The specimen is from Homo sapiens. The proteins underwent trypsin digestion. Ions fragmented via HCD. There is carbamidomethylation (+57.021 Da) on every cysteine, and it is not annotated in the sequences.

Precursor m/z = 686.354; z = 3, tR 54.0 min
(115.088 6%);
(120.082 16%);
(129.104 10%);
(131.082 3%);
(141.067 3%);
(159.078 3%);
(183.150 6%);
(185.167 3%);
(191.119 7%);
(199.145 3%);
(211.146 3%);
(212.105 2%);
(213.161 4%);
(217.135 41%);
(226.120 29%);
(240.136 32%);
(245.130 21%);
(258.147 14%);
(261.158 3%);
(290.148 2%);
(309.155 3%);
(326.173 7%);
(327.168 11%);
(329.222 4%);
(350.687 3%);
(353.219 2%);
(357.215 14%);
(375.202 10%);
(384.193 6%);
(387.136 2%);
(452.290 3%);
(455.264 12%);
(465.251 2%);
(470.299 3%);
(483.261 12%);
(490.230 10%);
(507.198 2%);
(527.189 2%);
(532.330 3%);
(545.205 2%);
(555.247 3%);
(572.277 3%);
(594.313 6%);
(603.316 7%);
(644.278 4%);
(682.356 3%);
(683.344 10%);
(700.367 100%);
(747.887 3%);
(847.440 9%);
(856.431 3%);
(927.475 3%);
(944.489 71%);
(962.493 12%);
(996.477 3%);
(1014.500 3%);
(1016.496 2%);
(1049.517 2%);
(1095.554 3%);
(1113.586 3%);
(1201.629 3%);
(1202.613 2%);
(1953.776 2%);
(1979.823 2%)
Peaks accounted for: imm(F) = 120.082; y1-H2O = 129.104; y2++ = 131.082; b2-H2O = 141.067; b2 = 159.078; int PL-CO = 183.150; int VL-CO = 185.167; int VV = 199.145; int PL = 211.146; int VL = 213.161; int PF-CO = 217.135; b3-H2O = 240.136; int PF = 245.130; b3 = 258.147; y2 = 261.158; int PLD = 326.173; a4 = 329.222; y6++ = 350.687; b4 = 357.215; y3 = 375.202; int CPQ(+0.98) = 387.136; b5-H2O = 452.290; b5 = 470.299; y4 = 490.230; y5 = 603.316; y6-H2O = 682.356; y6-NH3 = 683.344; y6 = 700.367; y7 = 847.440; b8 = 856.431; y8 = 944.489; b10 = 1014.500; b11-H2O = 1095.554; y11 = 1201.629
Possible sequences:
1) GTVVLCPQ(+0.98)TGVPFPLDNNK (confident, 99%)
Chemical formula: C91H145N23O29S; Explained intensity: 74%; From protein: Interleukin-17 receptor B (IL17RB, Q9NRM6); Protein positions: 266-284; Residues the ladder does not order: G1-T2, C6-Q8, T9-G10, N18-K19